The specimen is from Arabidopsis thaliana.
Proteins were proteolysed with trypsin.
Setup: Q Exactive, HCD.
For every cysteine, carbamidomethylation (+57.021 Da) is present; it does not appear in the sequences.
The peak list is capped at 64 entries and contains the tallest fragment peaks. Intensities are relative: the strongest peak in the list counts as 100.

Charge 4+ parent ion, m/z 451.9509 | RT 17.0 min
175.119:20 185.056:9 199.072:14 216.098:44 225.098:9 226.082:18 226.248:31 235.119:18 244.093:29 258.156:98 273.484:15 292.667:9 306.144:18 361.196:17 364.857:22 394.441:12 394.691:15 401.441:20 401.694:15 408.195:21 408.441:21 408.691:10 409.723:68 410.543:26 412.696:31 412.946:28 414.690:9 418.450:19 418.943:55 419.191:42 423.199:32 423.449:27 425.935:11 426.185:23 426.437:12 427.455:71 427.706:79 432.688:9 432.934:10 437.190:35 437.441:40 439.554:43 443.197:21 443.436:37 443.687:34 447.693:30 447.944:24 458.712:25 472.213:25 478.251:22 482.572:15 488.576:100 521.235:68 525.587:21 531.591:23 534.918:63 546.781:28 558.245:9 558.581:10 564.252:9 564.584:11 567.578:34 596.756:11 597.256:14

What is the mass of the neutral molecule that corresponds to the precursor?
That works out to 1803.774 Da: (m/z − 1.00728) × 4.

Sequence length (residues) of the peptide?
14 residues.

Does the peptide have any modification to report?
Yes, report phosphorylation on S10.

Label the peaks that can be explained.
{"y1+": 175.12, "a2+": 216.10, "b2-H2O+": 226.08, "b2+": 244.09, "y4++": 258.16, "y5-H3PO4++": 292.67, "y7+++": 306.14, "y6-H3PO4++": 361.20, "y7-H3PO4++": 409.72, "precursor-H3PO4++++": 427.46, "precursor-H3PO4++++ iso1": 427.71, "precursor-NH3++++": 447.69, "precursor-NH3++++ iso1": 447.94, "y7++": 458.71, "y11+++": 472.21, "y8-H3PO4++": 478.25, "y12+++": 521.24, "y9-H3PO4++": 546.78, "y13+++": 564.25, "y13+++ iso1": 564.58, "b10-H3PO4++": 596.76, "b10-H3PO4++ iso1": 597.26}

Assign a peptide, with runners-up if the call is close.
1) NEFSHHHPHS(ph)PSRR	98%

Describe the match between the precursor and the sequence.
The calculated m/z comes out at 451.9499, for an error of +2.3 ppm.